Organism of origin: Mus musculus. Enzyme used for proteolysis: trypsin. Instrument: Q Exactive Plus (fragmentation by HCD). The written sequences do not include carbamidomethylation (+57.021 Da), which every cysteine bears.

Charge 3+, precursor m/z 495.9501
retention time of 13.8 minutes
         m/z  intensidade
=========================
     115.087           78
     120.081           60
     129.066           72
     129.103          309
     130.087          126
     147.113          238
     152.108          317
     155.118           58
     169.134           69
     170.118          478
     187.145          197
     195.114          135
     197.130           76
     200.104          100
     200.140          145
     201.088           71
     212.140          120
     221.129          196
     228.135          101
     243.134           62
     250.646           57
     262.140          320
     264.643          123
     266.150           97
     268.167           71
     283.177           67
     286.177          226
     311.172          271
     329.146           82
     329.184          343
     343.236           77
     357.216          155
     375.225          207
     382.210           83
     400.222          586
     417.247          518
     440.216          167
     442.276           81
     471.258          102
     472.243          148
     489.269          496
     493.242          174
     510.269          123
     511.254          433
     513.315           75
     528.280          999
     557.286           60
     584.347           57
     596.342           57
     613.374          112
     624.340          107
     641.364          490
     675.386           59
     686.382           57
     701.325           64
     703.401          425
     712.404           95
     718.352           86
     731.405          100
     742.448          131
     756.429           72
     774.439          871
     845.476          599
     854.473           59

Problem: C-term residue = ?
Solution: K, that is, lysine.

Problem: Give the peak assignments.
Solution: {"y1 +K": 147.11, "y2 +D": 262.14, "y3 +L": 375.23, "y4 +N": 489.27, "y5 +K[hydroxyisobutyryl]": 703.40, "y6 +A": 774.44, "y7 +A": 845.48, "b2 +KA": 200.14, "b3 +E": 329.18, "b4 +A": 400.22, "b5 +Q": 528.28, "b5²⁺": 264.64, "b6 +I": 641.36, "b7 +A": 712.40, "y1-H2O": 129.10, "y1-NH3": 130.09, "y3-H2O": 357.22, "y4-H2O": 471.26, "y4-NH3": 472.24, "y6-H2O": 756.43, "b3-H2O": 311.17, "b4-H2O": 382.21, "b5-H2O": 510.27, "b5-NH3": 511.25, "b6-NH3": 624.34, "a6": 613.37, "internal-AQ": 200.10, "internal-AE": 201.09, "internal-NL": 228.14, "internal-AK[hydroxyisobutyryl]": 286.18, "internal-EAQ": 329.15}

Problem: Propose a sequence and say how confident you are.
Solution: KAEAQIAAK[hydroxyisobutyryl]NLDK - probable

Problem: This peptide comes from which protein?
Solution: Aspartate aminotransferase, mitochondrial (Got2, P05202), residues 82 to 94.

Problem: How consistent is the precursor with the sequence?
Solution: Error +5.8 ppm vs. calculated m/z 495.9472.

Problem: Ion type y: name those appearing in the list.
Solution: y1, y2, y3, y4, y5, y6 and y7.

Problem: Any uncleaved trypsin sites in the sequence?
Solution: 1 altogether: after K1.